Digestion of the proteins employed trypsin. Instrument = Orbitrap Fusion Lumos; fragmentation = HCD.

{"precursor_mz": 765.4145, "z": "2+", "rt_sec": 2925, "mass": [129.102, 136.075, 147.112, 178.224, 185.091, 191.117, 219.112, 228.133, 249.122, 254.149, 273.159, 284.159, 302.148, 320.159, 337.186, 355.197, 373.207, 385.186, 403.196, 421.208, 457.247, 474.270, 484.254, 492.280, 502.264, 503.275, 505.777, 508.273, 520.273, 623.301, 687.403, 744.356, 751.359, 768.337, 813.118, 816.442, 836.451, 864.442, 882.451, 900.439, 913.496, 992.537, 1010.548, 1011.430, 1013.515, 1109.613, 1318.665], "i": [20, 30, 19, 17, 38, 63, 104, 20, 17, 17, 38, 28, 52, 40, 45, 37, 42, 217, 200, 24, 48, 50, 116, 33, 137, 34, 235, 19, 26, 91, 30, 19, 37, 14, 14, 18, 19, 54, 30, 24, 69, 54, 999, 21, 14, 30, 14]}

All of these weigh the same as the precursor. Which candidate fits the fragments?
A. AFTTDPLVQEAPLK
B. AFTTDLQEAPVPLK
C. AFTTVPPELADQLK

AFTTVPPELADQLK, option C. A count of matched b and y ions gives 5 for A, 5 for B and 13 for C.

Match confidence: 99%
Fragment ions:
- y_1-H2O, 129.102
- y_1, 147.112
- a_2, 191.117
- b_2, 219.112
- internal FT, 249.122
- b_3-H2O, 302.148
- b_3, 320.159
- b_4-H2O, 403.196
- b_4, 421.208
- y_8++, 457.247
- a_5, 492.280
- b_5-H2O, 502.264
- y_4, 503.275
- y_9++, 505.777
- internal PPELA, 508.273
- b_5, 520.273
- internal PPELAD, 623.301
- y_6, 687.403
- y_7, 816.442
- y_8, 913.496
- y_9-H2O, 992.537
- y_9, 1010.548
- y_10, 1109.613